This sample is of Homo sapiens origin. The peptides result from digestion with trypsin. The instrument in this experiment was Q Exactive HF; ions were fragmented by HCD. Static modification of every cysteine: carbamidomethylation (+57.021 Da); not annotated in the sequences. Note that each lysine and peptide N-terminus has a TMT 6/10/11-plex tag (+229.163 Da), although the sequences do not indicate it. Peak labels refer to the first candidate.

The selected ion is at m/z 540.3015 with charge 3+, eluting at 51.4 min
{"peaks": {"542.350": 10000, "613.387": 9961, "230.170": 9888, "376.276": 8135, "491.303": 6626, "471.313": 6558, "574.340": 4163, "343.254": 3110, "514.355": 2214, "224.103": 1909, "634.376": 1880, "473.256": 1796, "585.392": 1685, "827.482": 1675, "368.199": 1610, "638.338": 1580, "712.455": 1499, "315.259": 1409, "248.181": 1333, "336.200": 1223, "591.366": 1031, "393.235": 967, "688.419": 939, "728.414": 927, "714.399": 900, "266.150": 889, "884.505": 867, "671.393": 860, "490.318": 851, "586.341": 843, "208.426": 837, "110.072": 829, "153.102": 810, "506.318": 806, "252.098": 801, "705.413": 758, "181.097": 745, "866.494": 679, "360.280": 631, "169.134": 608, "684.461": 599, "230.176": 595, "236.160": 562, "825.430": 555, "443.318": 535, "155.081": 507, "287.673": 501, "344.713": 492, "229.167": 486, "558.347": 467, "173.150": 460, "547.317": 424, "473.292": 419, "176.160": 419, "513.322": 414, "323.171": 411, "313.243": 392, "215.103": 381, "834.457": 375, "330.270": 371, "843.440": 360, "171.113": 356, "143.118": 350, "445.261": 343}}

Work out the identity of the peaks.
376.276 y1 +K
491.303 y2 +D
638.338 y3 +M(ox)
368.199 y4(2+) +P
343.254 b1 +L
471.313 b2 +Q
542.350 b3 +A
613.387 b4 +A
712.455 b5 +V
827.482 b6 +D
884.505 b7 +G
473.292 y2-H2O
574.340 y3-CH4SO
671.393 y4-CH4SO
336.200 y4-CH4SO(2+)
728.414 y5-CH4SO
843.440 y6-CH4SO
866.494 b7-H2O
315.259 a1
443.318 a2
514.355 a3
585.392 a4
684.461 a5
143.118 int. AV-CO
155.081 int. GP
171.113 int. AV
215.103 int. VD
230.170 whole tag

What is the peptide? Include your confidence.
LQAAVDGPM(ox)DK
Assignment confidence: 99%
Competing matches: n/a

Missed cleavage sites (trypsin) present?
There are none.

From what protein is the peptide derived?
B-cell receptor-associated protein 31 (BCAP31, P51572), residues 233 to 243.

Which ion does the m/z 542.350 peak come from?
That peak, m/z 542.350, is b3: the first 3 residues (LQA), charge 1+.

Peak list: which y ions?
y1, y2, y3 and y4.